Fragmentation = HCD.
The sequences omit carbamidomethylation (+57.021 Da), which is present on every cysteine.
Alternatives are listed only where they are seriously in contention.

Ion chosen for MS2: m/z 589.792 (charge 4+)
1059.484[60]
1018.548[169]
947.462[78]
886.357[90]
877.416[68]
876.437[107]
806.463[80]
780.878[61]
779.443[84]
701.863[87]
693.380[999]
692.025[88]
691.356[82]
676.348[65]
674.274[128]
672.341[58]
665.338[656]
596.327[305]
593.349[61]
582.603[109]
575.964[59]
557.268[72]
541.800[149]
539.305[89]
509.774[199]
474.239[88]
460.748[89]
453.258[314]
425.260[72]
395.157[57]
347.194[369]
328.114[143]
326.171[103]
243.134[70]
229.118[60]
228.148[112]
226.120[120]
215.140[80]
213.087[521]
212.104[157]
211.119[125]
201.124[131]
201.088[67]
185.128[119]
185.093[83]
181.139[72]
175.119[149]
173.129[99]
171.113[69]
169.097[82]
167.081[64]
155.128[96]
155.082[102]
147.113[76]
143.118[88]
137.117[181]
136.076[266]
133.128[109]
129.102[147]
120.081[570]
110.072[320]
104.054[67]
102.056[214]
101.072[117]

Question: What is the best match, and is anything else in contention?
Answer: ARPQPDPNAEFDPDLPGGGLHR - confident, 99%

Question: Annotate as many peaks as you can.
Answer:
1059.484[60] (b10-NH3)
1018.548[169] (y10)
947.462[78] (b9)
886.357[90] (?)
877.416[68] (?)
876.437[107] (b8)
806.463[80] (y8)
780.878[61] (?)
779.443[84] (?)
701.863[87] (?)
693.380[999] (y7)
692.025[88] (?)
691.356[82] (?)
676.348[65] (y7-NH3)
674.274[128] (internal PNAEFD)
672.341[58] (?)
665.338[656] (b6)
596.327[305] (y6)
593.349[61] (?)
582.603[109] (?)
575.964[59] (?)
557.268[72] (?)
541.800[149] (?)
539.305[89] (y5)
509.774[199] (y10(2+))
474.239[88] (b9(2+))
460.748[89] (?)
453.258[314] (b4)
425.260[72] (y3)
395.157[57] (?)
347.194[369] (y7(2+))
328.114[143] (internal DPD)
326.171[103] (internal PDL)
243.134[70] (?)
229.118[60] (internal DL)
228.148[112] (b2)
226.120[120] (internal PQ)
215.140[80] (?)
213.087[521] (internal PD)
212.104[157] (internal PN)
211.119[125] (b2-NH3)
201.124[131] (internal DL-CO)
201.088[67] (internal AE)
185.128[119] (?)
185.093[83] (internal PD-CO)
181.139[72] (?)
175.119[149] (y1)
173.129[99] (?)
171.113[69] (internal GL)
169.097[82] (?)
167.081[64] (?)
155.128[96] (?)
155.082[102] (internal PG)
147.113[76] (?)
143.118[88] (internal GL-CO)
137.117[181] (?)
136.076[266] (?)
133.128[109] (?)
129.102[147] (?)
120.081[570] (F immonium)
110.072[320] (H immonium)
104.054[67] (?)
102.056[214] (E immonium)
101.072[117] (Q immonium)